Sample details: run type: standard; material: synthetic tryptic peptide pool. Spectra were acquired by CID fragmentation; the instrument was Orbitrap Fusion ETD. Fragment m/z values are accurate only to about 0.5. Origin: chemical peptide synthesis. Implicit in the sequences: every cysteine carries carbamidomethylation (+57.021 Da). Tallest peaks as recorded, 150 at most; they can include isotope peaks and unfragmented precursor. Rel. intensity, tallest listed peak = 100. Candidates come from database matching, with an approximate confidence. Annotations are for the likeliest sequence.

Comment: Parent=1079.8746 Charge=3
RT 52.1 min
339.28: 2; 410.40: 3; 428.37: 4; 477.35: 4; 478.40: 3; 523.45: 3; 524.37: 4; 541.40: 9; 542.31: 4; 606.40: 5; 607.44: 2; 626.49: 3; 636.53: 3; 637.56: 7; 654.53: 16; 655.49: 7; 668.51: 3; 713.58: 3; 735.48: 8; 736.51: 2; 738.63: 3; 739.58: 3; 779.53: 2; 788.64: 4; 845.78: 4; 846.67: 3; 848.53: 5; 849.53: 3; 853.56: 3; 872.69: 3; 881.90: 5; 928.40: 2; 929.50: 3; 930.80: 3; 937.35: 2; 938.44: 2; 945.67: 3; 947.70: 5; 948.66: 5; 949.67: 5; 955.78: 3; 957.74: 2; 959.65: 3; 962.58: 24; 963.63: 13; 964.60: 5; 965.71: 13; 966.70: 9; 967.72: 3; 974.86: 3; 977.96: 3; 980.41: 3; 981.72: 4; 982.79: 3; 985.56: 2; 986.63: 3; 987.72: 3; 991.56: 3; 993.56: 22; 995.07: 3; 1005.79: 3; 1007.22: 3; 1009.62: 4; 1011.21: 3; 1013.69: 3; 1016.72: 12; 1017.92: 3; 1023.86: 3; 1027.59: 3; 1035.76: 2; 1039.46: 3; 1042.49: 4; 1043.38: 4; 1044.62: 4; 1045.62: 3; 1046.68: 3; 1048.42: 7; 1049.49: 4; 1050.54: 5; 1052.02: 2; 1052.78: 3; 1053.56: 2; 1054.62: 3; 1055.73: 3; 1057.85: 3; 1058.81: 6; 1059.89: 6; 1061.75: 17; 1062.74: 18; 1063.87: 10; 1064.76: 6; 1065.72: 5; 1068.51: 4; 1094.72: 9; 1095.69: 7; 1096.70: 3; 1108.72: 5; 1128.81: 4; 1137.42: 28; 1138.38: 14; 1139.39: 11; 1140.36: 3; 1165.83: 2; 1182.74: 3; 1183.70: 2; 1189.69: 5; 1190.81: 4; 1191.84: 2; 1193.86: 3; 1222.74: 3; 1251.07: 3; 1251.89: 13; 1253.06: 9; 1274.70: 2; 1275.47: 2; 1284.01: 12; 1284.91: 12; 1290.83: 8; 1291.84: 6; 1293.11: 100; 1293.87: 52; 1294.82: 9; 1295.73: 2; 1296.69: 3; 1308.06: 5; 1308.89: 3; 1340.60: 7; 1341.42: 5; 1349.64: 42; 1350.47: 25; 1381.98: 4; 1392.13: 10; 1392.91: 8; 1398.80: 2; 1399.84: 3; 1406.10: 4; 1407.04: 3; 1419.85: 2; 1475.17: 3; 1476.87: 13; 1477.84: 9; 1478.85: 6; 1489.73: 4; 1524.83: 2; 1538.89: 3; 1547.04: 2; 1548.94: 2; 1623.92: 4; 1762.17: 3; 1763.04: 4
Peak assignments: y5 = 477.35; y6 = 606.40; y7 = 735.48; y8 = 848.53; y9 = 962.58; y10 = 1061.75; y11 = 1189.69; y12 = 1290.83; y13 = 1419.85; y14 = 1476.87; y21 2+ = 1137.42; y24 2+ = 1293.11; y25 2+ = 1349.64; b4 = 428.37; b5 = 541.40; b6 = 654.53; b9 = 965.71; b10 = 1094.72; b14 = 1548.94; y10-NH3 = 1044.62; b3-H2O = 339.28; b5-H2O = 523.45; b5-NH3 = 524.37; b6-H2O = 636.53; b9-H2O = 947.70; b5 M+1 = 542.31; y6 M+1 = 607.44; b6 M+1 = 655.49; y7 M+1 = 736.51; y8 M+1 = 849.53; y9 M+1 = 963.63; b9 M+1 = 966.70; y10-NH3 M+1 = 1045.62; b10 M+1 = 1095.69; y11 M+1 = 1190.81; y12 M+1 = 1291.84; y14 M+1 = 1477.84
Peptide candidates: {"EINAILPTLEPEDLNVGETQVNLEEGESGK": "99%"}
PTMs: none
Calculated monoisotopic mass: 3236.5936 Da
Neutral mass: 3236.602 Da
Order not fixed by the main ion series: E1-A4, P7-L9, P11-L14, N15-V16, G26-K30